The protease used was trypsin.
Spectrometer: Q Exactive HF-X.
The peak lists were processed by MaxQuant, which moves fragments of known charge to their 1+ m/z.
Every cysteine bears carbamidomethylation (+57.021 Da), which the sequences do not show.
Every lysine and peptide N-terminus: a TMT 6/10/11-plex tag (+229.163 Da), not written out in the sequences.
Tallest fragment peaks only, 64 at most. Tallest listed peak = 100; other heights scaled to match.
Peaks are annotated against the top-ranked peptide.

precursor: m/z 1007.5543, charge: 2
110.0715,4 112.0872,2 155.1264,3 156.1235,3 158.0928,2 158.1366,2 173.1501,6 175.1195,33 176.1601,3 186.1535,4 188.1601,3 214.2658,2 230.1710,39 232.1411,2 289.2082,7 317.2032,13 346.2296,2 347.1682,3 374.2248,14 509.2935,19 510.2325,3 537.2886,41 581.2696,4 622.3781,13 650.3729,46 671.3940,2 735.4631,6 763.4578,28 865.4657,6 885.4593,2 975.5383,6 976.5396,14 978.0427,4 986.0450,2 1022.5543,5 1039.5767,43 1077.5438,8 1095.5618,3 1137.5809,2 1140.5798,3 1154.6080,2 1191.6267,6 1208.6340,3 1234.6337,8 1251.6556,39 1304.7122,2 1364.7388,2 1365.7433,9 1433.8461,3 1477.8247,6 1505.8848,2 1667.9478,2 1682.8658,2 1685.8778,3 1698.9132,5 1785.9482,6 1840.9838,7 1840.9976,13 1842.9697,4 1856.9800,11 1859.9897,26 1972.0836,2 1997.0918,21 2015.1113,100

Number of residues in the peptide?
The peptide has 14 residues.

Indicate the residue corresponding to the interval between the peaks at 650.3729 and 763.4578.
It works out to 113.0849, which fits leucine or isoleucine (L/I) (residue mass 113.0841).

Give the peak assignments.
112.0872 is R-NH3 immonium | 158.0928 is y1-NH3 | 175.1195 is y1 | 230.1710 is whole tag | 289.2082 is a1 | 317.2032 is b1 | 346.2296 is a2 | 347.1682 is y3 | 374.2248 is b2 | 509.2935 is a3 | 510.2325 is y4 | 537.2886 is b3 | 581.2696 is y5 | 622.3781 is a4 | 650.3729 is b4 | 671.3940 is internal-PDTK | 735.4631 is a5 | 763.4578 is b5 | 975.5383 is b7 | 1022.5543 is y7-NH3 | 1039.5767 is y7 | 1137.5809 is y8-NH3 | 1154.6080 is y8 | 1234.6337 is y9-NH3 | 1251.6556 is y9 | 1364.7388 is y10 | 1433.8461 is b9 | 1477.8247 is y11 | 1667.9478 is b11

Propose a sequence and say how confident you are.
SGYLLPDTKAYGDR
Confidence in the match: firm

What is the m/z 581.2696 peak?
What appears at m/z 581.2696 is y5, namely the last 5 residues (AYGDR), charge 1+.

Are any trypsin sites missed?
Missed cleavages: 1; C-terminal to K9.

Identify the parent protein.
Endoplasmin (HSP90B1, P14625), residues 725 to 738.

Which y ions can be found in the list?
y1, y3, y4, y5, y7, y8, y9, y10 and y11.